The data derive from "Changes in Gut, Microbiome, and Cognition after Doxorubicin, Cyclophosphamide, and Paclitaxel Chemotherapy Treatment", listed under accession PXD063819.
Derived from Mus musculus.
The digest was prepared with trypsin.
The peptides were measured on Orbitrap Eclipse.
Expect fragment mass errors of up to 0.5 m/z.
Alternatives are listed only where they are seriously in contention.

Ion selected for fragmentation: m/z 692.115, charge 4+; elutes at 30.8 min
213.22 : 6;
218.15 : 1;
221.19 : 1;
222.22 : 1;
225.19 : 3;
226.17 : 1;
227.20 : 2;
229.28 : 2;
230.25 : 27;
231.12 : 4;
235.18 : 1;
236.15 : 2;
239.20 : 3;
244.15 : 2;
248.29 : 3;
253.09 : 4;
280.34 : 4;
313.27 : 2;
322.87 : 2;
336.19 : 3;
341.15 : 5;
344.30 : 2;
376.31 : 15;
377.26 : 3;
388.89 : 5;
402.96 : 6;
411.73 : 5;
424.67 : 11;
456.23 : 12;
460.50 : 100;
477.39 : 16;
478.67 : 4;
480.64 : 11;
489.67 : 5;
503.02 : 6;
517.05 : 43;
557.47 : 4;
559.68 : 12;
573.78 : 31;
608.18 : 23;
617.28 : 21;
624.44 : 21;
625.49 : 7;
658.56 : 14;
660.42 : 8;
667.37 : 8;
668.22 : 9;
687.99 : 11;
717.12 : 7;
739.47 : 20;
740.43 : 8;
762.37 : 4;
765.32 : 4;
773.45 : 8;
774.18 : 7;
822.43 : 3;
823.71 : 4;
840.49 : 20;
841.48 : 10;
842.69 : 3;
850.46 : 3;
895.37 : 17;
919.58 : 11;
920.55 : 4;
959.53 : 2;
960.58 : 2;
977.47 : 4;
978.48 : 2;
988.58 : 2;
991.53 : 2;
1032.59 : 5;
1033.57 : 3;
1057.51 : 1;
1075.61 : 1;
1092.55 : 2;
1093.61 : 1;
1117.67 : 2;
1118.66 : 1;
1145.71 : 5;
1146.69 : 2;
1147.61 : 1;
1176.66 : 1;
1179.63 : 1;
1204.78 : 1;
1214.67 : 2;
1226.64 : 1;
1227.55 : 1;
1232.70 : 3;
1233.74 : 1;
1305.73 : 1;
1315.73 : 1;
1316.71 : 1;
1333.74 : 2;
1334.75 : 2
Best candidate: [TMT6plex]-K[TMT6plex]GC[Carbamidomethyl]DLISTPDQDHTDFTK[TMT6plex]
Certainty: 99%
Mods: a TMT 6/10/11-plex tag on the N-terminus, a TMT 6/10/11-plex tag on K1, carbamidomethylation on C3 and a TMT 6/10/11-plex tag on K18
Monoisotopic mass: 2764.4310 Da
Share of listed intensity explained: 65%
Bonds covered: 15 of 17
Source protein: Thiamine pyrophosphokinase 1 (Tpk1, Q9R0M5)
Species: Mus musculus
Precursor neutral mass: 2764.431 Da
Residues whose order the peaks leave open: K1-G2, Q11-D12
Peak annotations: 460.50: b4^2, 517.05: b5^2, 573.78: b6^2, 617.28: b7^2, 624.44: y3, 739.47: y4, 840.49: y5, 895.37: b12^2, 477.39: y2, 376.31: y1, 658.56: b8-H2O^2, 687.99: precursor-H2O^4, 919.58: b4, 841.48: y5 isotope, 668.22: y9^2, 740.43: y4 isotope, 773.45: b10^2, 625.49: y3 isotope, 717.12: y10^2, 402.96: b3^2, 1032.59: b5, 1145.71: b6, 920.55: b4 isotope, 977.47: y6, 239.20: y2^2, 822.43: y5-H2O, 377.26: y1 isotope, 1033.57: b5 isotope, 1232.70: b7, 1146.69: b6 isotope, 322.87: b2^2, 959.53: y6-H2O, 978.48: y6 isotope, 1333.74: b8, 1334.75: b8 isotope, 1233.74: b7 isotope